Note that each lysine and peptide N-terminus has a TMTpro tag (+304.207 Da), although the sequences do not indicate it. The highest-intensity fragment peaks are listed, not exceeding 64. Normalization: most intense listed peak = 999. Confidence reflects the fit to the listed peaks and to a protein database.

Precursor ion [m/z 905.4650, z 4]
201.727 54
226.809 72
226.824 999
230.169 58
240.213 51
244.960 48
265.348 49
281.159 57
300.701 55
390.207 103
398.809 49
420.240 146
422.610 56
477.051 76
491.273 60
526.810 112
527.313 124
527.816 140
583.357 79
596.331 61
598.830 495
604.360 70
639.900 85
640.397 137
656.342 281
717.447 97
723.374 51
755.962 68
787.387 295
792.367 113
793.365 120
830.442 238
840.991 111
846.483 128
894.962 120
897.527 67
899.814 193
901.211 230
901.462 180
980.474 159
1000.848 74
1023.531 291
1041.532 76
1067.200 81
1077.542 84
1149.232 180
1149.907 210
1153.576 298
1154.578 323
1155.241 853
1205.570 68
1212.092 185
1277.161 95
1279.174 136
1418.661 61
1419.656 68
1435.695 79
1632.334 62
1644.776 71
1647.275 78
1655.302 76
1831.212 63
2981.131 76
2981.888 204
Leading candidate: DALLENVTVREDGTIDFDDGSKTENTR
Reliability: very likely
Modifications: only the fixed ones | Molecular formula: C140[13C]14H250N38[15N]4O57 | Bonds covered: 10 of 26 | Order not fixed by the main ion series: N6-D12, G13-D16, F17-D18, G20-E24, N25-R27
Ions assigned:
201.727 54 ?
226.809 72 ?
226.824 999 ?
230.169 58 ?
240.213 51 ?
244.960 48 ?
265.348 49 ?
281.159 57 ?
300.701 55 ?
390.207 103 y3
398.809 49 ?
420.240 146 b1
422.610 56 ?
477.051 76 ?
491.273 60 b2
526.810 112 ?
527.313 124 ?
527.816 140 ?
583.357 79 ?
596.331 61 ?
598.830 495 y8++
604.360 70 b3
639.900 85 ?
640.397 137 ?
656.342 281 y9++
717.447 97 b4
723.374 51 ?
755.962 68 ?
787.387 295 y11++
792.367 113 ?
793.365 120 ?
830.442 238 b12++
840.991 111 ?
846.483 128 b5
894.962 120 ?
897.527 67 ?
899.814 193 ?
901.211 230 parent-NH3++++
901.462 180 parent-NH3++++ 13C
980.474 159 y15++
1000.848 74 ?
1023.531 291 b16++
1041.532 76 ?
1067.200 81 y26+++
1077.542 84 ?
1149.232 180 ?
1149.907 210 ?
1153.576 298 ?
1154.578 323 b18++
1155.241 853 ?
1205.570 68 ?
1212.092 185 b19++
1277.161 95 ?
1279.174 136 ?
1418.661 61 ?
1419.656 68 ?
1435.695 79 ?
1632.334 62 ?
1644.776 71 ?
1647.275 78 ?
1655.302 76 ?
1831.212 63 ?
2981.131 76 ?
2981.888 204 ?

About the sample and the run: The proteins had been digested by trypsin. The experiment used Orbitrap Fusion Lumos as its mass spectrometer.